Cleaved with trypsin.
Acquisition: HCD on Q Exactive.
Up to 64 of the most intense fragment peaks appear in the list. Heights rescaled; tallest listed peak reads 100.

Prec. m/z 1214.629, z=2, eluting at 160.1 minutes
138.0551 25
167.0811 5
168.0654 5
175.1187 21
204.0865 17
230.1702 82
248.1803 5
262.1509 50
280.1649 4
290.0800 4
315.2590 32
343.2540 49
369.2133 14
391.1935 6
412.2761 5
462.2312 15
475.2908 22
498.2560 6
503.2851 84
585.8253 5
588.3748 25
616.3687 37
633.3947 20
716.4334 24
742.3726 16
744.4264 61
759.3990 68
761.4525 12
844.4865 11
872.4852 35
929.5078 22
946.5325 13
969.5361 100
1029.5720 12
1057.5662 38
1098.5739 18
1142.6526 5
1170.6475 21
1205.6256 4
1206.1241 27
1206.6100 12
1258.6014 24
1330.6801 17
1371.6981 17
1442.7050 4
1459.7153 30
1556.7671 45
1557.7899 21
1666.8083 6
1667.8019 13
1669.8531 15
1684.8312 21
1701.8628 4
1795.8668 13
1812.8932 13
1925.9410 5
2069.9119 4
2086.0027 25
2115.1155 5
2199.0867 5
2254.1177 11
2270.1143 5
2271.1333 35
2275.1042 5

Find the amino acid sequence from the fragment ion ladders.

Precursor m/z 1214.629, charge 2+, neutral mass 2427.243 Da.

y series, C-terminal residue first, counted from water plus a proton (19.018):
y1 175.1187: +156.1009 = R
y2 262.1509: +87.0322 = S
y3 391.1935: +129.0426 = E
y4 462.2312: +71.0377 = A
y? 759.3990: +297.1678 = an unread stretch
y? 969.5361: +210.1371 = a gap that may be L/I + P (this step gives no order)
y? 1098.5739: +129.0378 = E
y? 1258.6014: +160.0275 = C(+57.02)
y? 1371.6981: +113.0967 = L/I
y? 1684.8312: +313.1331 = an unread stretch
y? 1812.8932: +128.0620 = Q
y? 2086.0027: +273.1095 = a gap that may be C(+57.02) + L/I, or S + W (this step gives no order)
MH+ exceeds the last y ion by 342.25, corresponding to L/I with the terminal +229.16

b ladder as read from the N-terminus, with a proton (1.007) as the base:
b1 343.2540: +342.2467 = L/I with the terminal +229.16
b2 503.2851: +160.0311 = C(+57.02)
b3 616.3687: +113.0836 = L/I
b4 744.4264: +128.0577 = Q
b5 872.4852: +128.0588 = Q
b6 929.5078: +57.0226 = G
b7 1057.5662: +128.0584 = Q
b8 1170.6475: +113.0813 = L/I
b9 1330.6801: +160.0326 = C(+57.02)
b10 1459.7153: +129.0352 = E
b11 1556.7671: +97.0518 = P
b12 1669.8531: +113.0860 = L/I

That gives (+229.16)-LC(+57.02)LQQGQLC(+57.02)EPL[297.1678 Da]AESR; these steps do not settle the rest. L is written for L/I.

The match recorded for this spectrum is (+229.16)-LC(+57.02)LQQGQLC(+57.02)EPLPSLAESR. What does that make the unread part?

297.1678: PSL, 297.169 by calculation
Peptide mass: 2427.245 Da (calculated).

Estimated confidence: 0.99
Peaks accounted for:
m/z 969.5361: y9
m/z 503.2851: b2
m/z 230.1702: cleaved tag
m/z 759.3990: y7
m/z 744.4264: b4
m/z 262.1509: y2
m/z 343.2540: b1
m/z 1556.7671: b11
m/z 1057.5662: b7
m/z 616.3687: b3
m/z 872.4852: b5
m/z 315.2590: a1
m/z 1459.7153: b10
m/z 1206.1241: p-NH3++
m/z 588.3748: a3
m/z 2086.0027: y18
m/z 1258.6014: y11
m/z 716.4334: a4
m/z 475.2908: a2
m/z 929.5078: b6
m/z 175.1187: y1
m/z 1684.8312: y15
m/z 1170.6475: b8
m/z 1098.5739: y10
m/z 1371.6981: y12
m/z 1330.6801: b9
m/z 742.3726: y7-NH3
m/z 462.2312: y4
m/z 1669.8531: b12
m/z 369.2133: int PSLA
m/z 1795.8668: y16-NH3
m/z 1812.8932: y16
m/z 1667.8019: y15-NH3
m/z 1029.5720: a7
m/z 844.4865: a5
m/z 1666.8083: y15-H2O
m/z 391.1935: y3
m/z 498.2560: int PSLAE
m/z 1142.6526: a8
m/z 1205.6256: p-H2O++
m/z 1442.7050: b10-NH3
m/z 290.0800: int C(+57.02)E